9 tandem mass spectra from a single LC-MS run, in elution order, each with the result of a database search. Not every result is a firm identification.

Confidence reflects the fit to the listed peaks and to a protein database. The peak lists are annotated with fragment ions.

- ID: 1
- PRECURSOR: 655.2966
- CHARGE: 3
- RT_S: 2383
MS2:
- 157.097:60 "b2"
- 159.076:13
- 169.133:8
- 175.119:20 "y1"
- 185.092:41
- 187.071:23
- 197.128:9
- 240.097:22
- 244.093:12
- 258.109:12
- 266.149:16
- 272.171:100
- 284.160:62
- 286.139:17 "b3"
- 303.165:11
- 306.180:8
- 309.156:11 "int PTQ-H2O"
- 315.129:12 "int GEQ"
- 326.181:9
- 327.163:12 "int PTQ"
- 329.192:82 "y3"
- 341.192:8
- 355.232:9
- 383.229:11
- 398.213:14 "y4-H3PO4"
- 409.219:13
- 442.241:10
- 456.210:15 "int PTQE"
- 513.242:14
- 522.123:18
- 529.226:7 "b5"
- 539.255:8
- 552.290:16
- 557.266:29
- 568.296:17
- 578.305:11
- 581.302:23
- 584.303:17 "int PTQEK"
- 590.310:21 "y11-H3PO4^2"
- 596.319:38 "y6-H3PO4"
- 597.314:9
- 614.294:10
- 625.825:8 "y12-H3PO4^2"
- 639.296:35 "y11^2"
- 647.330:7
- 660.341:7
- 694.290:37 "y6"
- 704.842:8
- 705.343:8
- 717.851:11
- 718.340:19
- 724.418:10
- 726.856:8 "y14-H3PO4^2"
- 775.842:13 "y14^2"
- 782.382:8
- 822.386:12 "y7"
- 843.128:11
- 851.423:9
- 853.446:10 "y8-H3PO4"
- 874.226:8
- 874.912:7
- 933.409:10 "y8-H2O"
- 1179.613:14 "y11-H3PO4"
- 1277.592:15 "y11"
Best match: VGEQDSAPTQEKPTS[Phospho]PGR
Estimated probability: 98%
Alternative assignments: none
Precursor error: -0.2 ppm
Matched intensity: 42%

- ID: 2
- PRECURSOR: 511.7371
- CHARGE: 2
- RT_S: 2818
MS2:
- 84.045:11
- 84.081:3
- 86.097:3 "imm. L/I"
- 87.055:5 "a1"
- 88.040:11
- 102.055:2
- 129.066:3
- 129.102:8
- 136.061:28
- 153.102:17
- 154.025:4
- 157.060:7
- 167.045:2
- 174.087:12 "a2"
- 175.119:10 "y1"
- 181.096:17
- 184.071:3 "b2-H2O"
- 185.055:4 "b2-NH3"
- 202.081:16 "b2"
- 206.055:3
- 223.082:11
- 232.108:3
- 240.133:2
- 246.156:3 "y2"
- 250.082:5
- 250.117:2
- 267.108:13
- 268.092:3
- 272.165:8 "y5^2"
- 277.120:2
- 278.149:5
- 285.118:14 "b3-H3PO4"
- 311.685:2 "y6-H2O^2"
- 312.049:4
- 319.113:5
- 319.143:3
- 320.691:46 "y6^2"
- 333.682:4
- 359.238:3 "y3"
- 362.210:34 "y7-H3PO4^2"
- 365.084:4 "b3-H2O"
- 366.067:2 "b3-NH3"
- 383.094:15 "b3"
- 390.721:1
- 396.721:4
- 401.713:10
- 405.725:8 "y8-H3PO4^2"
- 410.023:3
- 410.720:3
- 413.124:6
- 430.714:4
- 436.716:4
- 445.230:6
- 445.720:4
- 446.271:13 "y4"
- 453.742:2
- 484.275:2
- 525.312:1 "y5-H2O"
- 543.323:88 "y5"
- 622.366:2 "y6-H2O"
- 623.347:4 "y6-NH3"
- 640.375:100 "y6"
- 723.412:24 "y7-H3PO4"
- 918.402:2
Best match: NST[Phospho]PPSLAR
Estimated probability: 99%
Alternative assignments: none
Precursor error: +0.3 ppm
Matched intensity: 65%
Source protein: Zinc finger C2HC domain-containing protein 1A (ZC2HC1A, F7G6Q9)

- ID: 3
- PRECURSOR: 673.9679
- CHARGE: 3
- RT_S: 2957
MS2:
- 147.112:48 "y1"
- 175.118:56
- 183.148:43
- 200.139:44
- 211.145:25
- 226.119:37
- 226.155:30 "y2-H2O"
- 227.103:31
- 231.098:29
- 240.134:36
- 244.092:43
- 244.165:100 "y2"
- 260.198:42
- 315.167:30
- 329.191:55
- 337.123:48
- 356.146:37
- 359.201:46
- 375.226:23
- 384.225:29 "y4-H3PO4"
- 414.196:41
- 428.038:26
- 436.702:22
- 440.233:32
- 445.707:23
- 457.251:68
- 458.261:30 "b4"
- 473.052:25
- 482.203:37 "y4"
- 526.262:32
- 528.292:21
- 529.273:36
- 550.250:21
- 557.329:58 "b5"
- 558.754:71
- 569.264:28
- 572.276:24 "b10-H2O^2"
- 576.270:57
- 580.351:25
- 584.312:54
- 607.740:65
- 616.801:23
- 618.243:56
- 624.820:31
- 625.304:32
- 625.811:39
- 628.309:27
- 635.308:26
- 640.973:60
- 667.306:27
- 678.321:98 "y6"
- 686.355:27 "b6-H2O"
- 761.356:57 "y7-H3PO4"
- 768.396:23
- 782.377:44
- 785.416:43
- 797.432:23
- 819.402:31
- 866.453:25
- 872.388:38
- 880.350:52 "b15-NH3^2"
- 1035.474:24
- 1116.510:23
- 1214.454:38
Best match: KTEVVM[Oxidation]NSQQT[Phospho]PVGT[Phospho]PK
Estimated probability: 75%
Alternative assignments: KTEVVM[Oxidation]NS[Phospho]QQTPVGT[Phospho]PK, probability 25%

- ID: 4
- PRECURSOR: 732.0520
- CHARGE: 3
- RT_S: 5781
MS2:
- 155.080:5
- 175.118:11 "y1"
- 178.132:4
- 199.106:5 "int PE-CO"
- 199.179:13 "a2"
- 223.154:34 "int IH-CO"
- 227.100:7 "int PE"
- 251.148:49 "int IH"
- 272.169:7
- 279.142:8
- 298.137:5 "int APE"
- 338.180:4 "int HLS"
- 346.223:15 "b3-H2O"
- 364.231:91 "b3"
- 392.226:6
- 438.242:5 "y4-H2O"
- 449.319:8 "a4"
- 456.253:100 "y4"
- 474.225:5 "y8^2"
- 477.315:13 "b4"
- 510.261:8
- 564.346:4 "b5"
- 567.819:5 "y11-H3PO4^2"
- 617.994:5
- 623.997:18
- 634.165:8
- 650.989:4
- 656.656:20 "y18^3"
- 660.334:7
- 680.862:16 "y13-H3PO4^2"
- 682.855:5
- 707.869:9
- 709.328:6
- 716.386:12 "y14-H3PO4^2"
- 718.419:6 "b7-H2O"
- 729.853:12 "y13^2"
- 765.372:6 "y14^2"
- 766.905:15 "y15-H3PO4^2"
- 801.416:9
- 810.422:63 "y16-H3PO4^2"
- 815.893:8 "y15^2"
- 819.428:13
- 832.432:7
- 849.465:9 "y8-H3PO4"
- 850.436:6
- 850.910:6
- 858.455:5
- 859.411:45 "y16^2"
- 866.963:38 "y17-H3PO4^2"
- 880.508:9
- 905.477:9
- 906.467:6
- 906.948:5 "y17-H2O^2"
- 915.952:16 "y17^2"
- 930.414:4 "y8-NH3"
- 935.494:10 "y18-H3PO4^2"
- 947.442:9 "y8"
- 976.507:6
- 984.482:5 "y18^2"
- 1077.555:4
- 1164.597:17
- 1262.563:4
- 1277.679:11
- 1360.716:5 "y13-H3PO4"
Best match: LIHLSTAPEATLPARS[Phospho]PPSR
Estimated probability: 98%
Alternative assignments: none
Precursor error: +1.6 ppm
Matched intensity: 76%
Source protein: Adhesion G protein-coupled receptor B1 (ADGRB1, F7GRY4)

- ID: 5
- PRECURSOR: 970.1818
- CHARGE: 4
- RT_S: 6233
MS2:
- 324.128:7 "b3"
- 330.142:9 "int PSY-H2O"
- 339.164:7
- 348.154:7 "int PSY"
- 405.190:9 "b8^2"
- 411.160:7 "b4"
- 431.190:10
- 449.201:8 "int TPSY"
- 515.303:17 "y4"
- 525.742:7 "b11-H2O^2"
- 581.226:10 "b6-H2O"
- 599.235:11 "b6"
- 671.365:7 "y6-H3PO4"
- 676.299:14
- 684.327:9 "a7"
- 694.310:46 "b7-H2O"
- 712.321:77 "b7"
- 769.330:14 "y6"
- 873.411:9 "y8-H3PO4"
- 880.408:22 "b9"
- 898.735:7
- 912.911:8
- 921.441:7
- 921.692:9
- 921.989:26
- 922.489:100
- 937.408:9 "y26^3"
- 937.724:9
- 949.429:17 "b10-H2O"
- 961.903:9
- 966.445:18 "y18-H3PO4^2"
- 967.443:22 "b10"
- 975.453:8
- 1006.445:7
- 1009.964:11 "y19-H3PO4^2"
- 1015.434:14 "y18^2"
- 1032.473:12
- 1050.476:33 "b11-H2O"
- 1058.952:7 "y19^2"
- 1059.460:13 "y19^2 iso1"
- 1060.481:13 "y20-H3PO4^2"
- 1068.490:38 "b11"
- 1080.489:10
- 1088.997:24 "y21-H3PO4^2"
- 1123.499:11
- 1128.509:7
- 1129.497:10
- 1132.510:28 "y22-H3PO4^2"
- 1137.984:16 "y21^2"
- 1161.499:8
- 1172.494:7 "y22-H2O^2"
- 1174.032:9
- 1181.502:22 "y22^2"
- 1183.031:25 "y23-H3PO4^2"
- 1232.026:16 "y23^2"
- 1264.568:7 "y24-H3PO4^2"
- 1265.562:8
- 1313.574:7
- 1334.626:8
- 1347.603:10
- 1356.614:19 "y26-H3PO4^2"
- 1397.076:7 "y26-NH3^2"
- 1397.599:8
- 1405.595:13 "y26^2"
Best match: GEHSSTLPASTPSYTSGTSPTSLSSLEEDSDSS[Phospho]PSRR
Estimated probability: 65%
Alternative assignments: GEHSSTLPASTPSYTSGTSPTSLSSLEEDSDS[Phospho]SPSRR, probability 15%; GEHSSTLPASTPSYTSGTSPTS[Phospho]LSSLEEDSDSSPSRR, probability 5%

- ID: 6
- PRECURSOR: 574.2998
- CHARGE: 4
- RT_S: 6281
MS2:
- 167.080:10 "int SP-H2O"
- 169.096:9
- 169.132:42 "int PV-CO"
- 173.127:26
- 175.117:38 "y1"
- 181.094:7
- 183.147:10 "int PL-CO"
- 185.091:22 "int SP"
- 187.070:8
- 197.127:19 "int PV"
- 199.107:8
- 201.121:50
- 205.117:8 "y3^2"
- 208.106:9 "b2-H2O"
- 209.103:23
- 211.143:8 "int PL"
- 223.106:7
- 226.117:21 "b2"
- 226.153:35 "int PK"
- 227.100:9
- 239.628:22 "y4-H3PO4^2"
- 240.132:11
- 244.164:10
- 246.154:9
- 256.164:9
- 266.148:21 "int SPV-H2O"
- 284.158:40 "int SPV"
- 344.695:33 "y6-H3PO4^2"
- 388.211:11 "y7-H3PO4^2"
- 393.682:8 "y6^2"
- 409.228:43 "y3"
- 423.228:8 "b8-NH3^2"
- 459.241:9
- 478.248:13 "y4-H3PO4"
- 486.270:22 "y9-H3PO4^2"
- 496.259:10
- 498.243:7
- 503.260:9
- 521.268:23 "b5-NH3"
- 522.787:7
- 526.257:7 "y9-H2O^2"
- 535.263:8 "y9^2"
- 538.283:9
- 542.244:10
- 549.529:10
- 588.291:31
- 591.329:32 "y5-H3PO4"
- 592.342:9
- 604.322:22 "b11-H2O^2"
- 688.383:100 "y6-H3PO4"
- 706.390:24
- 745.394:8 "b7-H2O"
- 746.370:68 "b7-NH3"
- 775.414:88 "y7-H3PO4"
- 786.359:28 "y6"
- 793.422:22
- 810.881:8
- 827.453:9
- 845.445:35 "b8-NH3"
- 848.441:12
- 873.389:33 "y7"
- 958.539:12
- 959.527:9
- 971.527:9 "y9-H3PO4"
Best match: QPPKSPQVLYSPVSPLS[Phospho]PHR
Estimated probability: 90%
Alternative assignments: none
Precursor error: +3.5 ppm
Matched intensity: 70%

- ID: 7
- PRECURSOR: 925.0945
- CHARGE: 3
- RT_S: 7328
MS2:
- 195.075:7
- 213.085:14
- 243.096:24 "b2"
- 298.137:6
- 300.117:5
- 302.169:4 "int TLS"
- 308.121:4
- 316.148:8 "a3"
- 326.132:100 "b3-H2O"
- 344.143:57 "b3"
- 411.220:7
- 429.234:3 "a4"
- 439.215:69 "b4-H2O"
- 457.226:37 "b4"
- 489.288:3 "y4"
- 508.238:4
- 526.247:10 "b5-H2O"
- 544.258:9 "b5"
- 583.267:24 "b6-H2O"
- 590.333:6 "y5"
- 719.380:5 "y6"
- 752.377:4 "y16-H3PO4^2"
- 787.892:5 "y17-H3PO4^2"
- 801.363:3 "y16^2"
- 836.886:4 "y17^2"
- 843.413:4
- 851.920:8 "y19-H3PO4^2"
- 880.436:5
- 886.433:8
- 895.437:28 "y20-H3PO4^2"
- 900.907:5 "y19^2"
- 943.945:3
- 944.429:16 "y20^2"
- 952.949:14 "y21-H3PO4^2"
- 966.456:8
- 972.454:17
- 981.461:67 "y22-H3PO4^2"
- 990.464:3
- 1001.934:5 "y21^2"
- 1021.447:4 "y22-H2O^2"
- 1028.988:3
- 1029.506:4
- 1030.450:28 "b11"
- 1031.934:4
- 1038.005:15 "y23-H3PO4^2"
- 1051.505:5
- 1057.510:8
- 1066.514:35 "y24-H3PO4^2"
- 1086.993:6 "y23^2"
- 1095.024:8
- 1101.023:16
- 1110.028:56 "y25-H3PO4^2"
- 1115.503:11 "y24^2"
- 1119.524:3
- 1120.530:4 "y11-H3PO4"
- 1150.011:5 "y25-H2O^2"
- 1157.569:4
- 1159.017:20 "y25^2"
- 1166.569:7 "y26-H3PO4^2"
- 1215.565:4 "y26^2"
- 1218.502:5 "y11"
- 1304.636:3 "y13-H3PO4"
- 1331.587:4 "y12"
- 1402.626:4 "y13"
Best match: [Acetyl]-AETLSGLGDSGAAGAAALSSASS[Phospho]ETGTRR
Estimated probability: 30%
Alternative assignments: [Acetyl]-AETLSGLGDSGAAGAAALSSAS[Phospho]SETGTRR, probability 25%; [Acetyl]-AETLSGLGDSGAAGAAALS[Phospho]SASSETGTRR, probability 20%; [Acetyl]-AETLSGLGDSGAAGAAALSS[Phospho]ASSETGTRR, probability 20%

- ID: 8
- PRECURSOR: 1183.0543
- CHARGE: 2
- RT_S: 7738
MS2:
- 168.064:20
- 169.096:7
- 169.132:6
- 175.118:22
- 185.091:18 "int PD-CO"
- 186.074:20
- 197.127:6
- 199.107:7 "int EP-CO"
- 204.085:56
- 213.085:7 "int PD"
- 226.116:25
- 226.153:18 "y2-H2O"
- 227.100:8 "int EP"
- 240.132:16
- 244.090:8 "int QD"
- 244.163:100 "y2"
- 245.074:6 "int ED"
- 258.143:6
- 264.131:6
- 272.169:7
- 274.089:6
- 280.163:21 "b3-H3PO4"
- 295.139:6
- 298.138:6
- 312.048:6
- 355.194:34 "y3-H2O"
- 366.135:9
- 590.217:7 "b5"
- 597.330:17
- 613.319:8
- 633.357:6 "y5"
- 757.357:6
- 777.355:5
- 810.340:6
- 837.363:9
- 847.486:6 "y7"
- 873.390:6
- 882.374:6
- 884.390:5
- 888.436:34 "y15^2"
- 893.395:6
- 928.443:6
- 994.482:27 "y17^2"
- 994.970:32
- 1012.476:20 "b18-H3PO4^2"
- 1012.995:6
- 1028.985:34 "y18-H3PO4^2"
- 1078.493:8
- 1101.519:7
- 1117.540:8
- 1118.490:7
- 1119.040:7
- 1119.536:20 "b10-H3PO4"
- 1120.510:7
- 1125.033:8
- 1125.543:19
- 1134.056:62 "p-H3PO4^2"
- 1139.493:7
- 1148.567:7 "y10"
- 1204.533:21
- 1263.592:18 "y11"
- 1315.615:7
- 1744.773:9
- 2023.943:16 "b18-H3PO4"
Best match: LPS[Phospho]PDIRQDDGEDTLFLEPK
Estimated probability: 90%
Alternative assignments: none
Precursor error: +2.3 ppm
Matched intensity: 51%

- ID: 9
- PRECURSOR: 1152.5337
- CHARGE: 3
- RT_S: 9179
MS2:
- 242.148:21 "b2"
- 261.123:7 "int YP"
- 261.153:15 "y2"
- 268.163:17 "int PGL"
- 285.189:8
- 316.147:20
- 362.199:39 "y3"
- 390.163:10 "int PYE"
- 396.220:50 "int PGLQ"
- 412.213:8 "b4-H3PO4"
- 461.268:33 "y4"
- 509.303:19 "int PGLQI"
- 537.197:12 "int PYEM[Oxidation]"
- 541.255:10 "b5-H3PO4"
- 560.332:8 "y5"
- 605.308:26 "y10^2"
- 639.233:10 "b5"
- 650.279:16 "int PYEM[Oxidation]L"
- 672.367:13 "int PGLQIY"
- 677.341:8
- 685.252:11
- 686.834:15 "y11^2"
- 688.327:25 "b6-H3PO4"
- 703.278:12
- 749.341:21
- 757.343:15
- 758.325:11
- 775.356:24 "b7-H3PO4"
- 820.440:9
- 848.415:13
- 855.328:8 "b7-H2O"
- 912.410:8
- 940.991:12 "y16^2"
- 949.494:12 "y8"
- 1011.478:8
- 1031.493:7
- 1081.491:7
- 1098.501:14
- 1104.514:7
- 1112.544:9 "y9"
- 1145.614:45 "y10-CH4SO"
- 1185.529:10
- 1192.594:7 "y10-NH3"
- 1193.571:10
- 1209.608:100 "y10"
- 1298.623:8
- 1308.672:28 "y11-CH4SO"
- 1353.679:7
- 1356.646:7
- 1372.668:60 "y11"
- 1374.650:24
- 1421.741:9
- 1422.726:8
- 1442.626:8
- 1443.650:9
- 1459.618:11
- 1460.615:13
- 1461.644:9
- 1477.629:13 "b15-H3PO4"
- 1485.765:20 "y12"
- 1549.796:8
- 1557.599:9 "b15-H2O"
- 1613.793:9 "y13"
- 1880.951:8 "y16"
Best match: LQS[Phospho]TEFSPSGSETGSPGLQIYPYEM[Oxidation]LVVTNK
Estimated probability: 65%
Alternative assignments: LQST[Phospho]EFSPSGSETGSPGLQIYPYEM[Oxidation]LVVTNK, probability 20%; LQSTEFS[Phospho]PSGSETGSPGLQIYPYEM[Oxidation]LVVTNK, probability 5%
Source protein: Dematin (EPB49, H9FR35)

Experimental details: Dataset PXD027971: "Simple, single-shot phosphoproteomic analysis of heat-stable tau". Species in the dataset: Macaca mulatta and Rattus norvegicus. Conditions of this sample: material: dorsolateral prefrontal cortex; time: 25.3 years of age; age group: aged; extract: heat-stable fraction, TiO2 phosphopeptide enrichment. Proteins were subjected to digestion with trypsin. Spectra were acquired on Q Exactive.